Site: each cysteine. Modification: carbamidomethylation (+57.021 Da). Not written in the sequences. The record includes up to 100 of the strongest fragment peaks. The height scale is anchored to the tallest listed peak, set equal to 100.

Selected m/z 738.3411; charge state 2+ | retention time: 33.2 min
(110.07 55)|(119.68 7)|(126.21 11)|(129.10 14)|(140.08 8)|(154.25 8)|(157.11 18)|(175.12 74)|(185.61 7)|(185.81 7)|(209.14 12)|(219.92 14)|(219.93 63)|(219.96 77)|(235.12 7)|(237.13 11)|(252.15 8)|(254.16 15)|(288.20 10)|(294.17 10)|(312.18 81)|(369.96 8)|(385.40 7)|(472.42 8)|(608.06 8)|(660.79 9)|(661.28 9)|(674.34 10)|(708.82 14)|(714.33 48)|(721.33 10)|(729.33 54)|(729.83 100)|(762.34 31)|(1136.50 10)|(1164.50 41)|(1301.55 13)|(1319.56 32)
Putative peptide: RPYTEDCLEHR, high, 99%
Molecular formula: C61H94N20O21S
Explained intensity: 64%
Cleavages seen: 5 of 10
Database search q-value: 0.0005
Protein match: Protein Obscurin (Obsc, A8DYP0)
Precursor neutral mass: 1474.668 Da
Order not fixed by the main ion series: Y3-D6, C7-E9
Peaks accounted for: y(1) (175.12), y(2) (312.18), y(5) (714.33), y(10) (1319.56), b(2) (254.16), b(6) (762.34), b(9) (1164.50), b(10) (1301.55), y(1)-H2O (157.11), y(2)-H2O (294.17), b(2)-NH3 (237.13), a(9) (1136.50), precursor-H2O++ (729.33), precursor-NH3++ (729.83), imm H (110.07)

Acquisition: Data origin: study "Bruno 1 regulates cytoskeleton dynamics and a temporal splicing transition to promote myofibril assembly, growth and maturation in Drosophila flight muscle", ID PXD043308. In terms of species, the sample is from Drosophila melanogaster. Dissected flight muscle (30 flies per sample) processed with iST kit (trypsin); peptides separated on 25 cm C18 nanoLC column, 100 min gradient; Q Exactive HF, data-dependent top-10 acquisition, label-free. Conditions of this sample: material: flight muscle. The proteins underwent trypsin digestion. Setup: Q Exactive HF, HCD.